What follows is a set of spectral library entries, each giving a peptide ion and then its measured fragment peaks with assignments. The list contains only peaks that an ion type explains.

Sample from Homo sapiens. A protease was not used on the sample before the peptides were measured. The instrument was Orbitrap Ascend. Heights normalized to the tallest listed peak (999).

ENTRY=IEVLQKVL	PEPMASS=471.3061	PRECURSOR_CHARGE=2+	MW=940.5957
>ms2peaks
132.102 <270> y1, 215.139 <999> a2, 231.171 <170> y2,
243.134 <950> b2, 342.202 <192> b3, 359.265 <195> y3,
469.314 <360> y4-H2O, 600.409 <287> y5, 699.478 <342> y6,
828.520 <256> y7
END
Confidence in the match: 99%

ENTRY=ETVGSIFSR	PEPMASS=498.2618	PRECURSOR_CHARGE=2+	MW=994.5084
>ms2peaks
120.081 <45> immonium F, 173.129 <118> int TV-CO, 175.120 <70> y1,
201.124 <45> int TV, 203.103 <43> a2, 213.087 <74> b2-H2O,
231.098 <49> b2, 262.151 <66> y2, 312.155 <38> b3-H2O,
369.177 <41> b4-H2O, 409.220 <342> y3, 522.304 <230> y4,
609.336 <238> y5, 648.344 <107> y6-H2O, 666.357 <999> y6,
765.425 <535> y7
END
Confidence in the match: 99%